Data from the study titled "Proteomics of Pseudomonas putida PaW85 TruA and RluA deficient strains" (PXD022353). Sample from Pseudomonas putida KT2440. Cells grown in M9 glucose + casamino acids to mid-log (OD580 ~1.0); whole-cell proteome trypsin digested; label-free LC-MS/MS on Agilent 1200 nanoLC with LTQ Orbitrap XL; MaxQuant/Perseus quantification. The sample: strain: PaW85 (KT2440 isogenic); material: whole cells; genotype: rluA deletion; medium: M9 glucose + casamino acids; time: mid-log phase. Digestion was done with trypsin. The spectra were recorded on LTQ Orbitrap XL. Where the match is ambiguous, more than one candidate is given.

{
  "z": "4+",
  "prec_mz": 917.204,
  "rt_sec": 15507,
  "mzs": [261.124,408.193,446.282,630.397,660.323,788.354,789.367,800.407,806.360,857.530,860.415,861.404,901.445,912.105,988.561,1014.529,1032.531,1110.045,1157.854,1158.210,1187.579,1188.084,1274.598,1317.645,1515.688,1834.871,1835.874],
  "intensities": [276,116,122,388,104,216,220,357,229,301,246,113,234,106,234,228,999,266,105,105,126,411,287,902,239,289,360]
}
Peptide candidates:
* EAGKEQYLIPYFIAAHPGTTDEDMMNLALWLK: 90%
Modifications: none
Formula: C168H253N39O49S2
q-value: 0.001
Protein match: UPF0313 protein PP_4872 (PP_4872, Q88DF3)
Location: 555-586
Precursor neutral mass: 3664.787 Da
Order taken from the database: E1-Y7, P10-Y11, F12-H16, P17-M24, N26-L27, A28-L29, W30-K32
Peaks accounted for: PY internal at 261.124, PYF internal at 408.193, y3 at 446.282, y5 at 630.397, b7-18 at 788.354, b7 at 806.360, y7 at 857.530, y15-18^2+ at 860.415, b8-18 at 901.445, y8 at 988.561, b9-18 at 1014.529, b9 at 1032.531, y21^2+ at 1187.579, y23^2+ at 1317.645, y16 at 1834.871, y16 M+1 at 1835.874